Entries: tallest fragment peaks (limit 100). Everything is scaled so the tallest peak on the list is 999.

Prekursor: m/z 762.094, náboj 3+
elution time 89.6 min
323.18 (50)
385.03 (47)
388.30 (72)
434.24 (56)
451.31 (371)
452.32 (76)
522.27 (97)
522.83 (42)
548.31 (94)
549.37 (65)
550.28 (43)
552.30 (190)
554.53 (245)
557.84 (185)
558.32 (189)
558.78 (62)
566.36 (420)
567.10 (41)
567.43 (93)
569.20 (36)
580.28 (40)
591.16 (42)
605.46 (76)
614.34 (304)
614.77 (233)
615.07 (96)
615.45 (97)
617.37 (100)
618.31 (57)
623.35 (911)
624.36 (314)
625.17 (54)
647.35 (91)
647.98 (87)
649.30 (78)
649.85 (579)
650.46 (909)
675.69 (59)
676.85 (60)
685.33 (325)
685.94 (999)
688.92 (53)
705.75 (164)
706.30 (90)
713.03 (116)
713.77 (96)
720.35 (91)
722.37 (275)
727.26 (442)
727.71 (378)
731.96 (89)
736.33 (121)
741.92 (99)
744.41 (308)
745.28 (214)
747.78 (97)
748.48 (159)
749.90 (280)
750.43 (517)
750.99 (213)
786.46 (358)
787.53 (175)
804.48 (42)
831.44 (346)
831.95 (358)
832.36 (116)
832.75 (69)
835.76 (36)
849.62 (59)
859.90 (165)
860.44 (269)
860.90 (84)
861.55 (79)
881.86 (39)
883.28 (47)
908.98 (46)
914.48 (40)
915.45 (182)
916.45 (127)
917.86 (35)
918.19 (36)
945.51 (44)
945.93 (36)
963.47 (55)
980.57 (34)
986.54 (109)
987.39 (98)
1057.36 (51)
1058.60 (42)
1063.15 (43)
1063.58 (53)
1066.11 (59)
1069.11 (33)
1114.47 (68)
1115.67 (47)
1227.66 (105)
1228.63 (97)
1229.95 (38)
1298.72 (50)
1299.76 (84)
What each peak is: 451.31 y_1; 452.32 y_1 isotope; 548.31 y_2-18; 558.32 b_8^2; 566.36 y_2; 614.34 b_9^2; 617.37 b_3; 623.35 y_3; 624.36 y_3 isotope; 649.85 b_10^2; 685.33 b_11^2; 749.90 b_12^2; 786.46 y_4; 787.53 y_4 isotope; 831.95 b_13^2; 860.44 b_14^2; 914.48 b_6; 915.45 y_5; 916.45 y_5 isotope; 986.54 y_6; 1227.66 b_9; 1228.63 b_9 isotope; 1298.72 b_10
Best hit: [TMTpro]-QIAPSLEAIAAEYGDK[TMTpro]
ID confidence: 0.99
Mods: a TMTpro tag on the N-terminus and a TMTpro tag on K16
Molecular formula: C90[13C]14H168N20[15N]4O32
Intensity explained: 37%
Cleavages seen: 10 of 15
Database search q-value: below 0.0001
Species: Streptomyces formicae
Neutral mass: 2283.260 Da
Residues the ladder does not order: Q1-A3, P4-L6, E7-A8

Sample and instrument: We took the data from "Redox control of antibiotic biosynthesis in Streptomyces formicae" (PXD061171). In terms of species, the sample is from Streptomyces formicae. Recorded for this sample: material: whole-cell biomass; medium: SFM agar; time: 5 days growth. Protein digestion was performed with trypsin. Instrument: Orbitrap Eclipse; fragmentation: CID. Fragment m/z values are accurate only to about 0.5.